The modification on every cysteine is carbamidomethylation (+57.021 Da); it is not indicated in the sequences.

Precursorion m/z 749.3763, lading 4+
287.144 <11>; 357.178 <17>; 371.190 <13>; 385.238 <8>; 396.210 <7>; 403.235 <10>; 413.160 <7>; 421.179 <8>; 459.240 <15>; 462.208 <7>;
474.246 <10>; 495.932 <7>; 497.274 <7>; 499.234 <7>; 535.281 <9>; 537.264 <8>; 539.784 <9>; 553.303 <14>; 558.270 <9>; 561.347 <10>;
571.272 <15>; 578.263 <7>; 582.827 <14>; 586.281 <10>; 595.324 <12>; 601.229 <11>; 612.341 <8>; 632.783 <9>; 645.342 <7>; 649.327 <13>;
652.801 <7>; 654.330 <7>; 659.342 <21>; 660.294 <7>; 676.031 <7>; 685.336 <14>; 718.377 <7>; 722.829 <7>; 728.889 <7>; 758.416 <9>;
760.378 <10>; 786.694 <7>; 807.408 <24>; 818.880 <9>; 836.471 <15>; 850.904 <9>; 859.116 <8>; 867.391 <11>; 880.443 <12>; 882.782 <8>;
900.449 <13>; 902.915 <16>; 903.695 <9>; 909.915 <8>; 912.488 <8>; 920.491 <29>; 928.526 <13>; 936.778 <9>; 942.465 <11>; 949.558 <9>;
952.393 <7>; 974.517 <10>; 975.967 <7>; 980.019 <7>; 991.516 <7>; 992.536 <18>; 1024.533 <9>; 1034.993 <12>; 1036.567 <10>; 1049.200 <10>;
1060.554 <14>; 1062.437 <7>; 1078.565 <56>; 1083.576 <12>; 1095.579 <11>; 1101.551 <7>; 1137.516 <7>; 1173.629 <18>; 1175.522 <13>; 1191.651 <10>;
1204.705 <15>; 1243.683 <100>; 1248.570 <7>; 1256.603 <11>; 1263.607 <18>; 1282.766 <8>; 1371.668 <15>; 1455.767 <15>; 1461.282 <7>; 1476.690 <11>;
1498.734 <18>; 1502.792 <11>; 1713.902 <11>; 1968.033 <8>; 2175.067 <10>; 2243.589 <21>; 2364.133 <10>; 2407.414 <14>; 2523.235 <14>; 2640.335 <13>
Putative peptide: unassigned
Measured neutral mass: 2993.476 Da

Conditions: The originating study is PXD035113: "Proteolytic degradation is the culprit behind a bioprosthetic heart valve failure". Sample: Homo sapiens. Enzymatic digestion was performed using trypsin. Mass spectrometer: maXis.